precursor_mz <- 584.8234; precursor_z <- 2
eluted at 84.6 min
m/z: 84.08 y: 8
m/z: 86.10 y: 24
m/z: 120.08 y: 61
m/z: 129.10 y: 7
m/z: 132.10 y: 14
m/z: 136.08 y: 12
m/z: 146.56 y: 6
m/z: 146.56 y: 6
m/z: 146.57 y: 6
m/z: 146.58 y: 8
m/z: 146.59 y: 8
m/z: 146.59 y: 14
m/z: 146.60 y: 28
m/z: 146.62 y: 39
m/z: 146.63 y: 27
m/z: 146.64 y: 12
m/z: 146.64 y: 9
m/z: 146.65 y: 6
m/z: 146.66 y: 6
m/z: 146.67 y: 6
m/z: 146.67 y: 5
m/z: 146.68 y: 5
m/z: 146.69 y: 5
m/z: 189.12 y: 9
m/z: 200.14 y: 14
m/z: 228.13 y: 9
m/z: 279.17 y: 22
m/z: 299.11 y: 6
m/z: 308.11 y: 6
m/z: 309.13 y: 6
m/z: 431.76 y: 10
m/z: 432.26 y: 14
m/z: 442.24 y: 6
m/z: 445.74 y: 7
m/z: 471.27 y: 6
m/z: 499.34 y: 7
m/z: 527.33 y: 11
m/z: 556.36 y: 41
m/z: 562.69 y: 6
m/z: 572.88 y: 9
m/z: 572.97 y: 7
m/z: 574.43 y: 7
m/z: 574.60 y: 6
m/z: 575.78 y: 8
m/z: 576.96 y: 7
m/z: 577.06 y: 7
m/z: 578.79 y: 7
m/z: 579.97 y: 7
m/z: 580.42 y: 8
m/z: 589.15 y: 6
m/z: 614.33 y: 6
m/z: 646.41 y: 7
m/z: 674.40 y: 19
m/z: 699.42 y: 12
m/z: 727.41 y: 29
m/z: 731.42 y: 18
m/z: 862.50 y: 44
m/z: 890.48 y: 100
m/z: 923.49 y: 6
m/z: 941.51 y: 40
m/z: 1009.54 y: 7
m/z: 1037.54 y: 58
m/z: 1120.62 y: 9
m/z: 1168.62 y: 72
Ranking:
- NIERTLYFL [99%]
Mods: none
Chemical formula: C55H85N13O15
Theoretical neutral mass: 1167.6288 Da
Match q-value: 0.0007
Source protein: DNA polymerase alpha catalytic subunit (POLA1, P09884)
Residues: 382-390
Neutral mass: 1167.632 Da
Order taken from the database: N1-I2, E3-T5
Assigned peaks:
immonium L/I: 86.10
immonium F: 120.08
y1: 132.10
immonium Y: 136.08
a2: 200.14
b2: 228.13
y2: 279.17
y3: 442.24
b7(2+): 445.74
b5: 614.33
a6: 699.42
b6: 727.41
b7: 890.48
y7-18: 923.49
y7: 941.51
a8: 1009.54
b8: 1037.54

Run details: In terms of species, the sample is from Homo sapiens. Experimental condition: run type: fraction series; strain: SK-N-MC expressing HLA-A*02:01; material: cells; health: Ewing sarcoma; treatment: untreated; extract: HLA class I peptides (bb7.2 immunoprecipitation); fraction: 6. A protease was not used on the sample before the peptides were measured. The instrument was Orbitrap Fusion.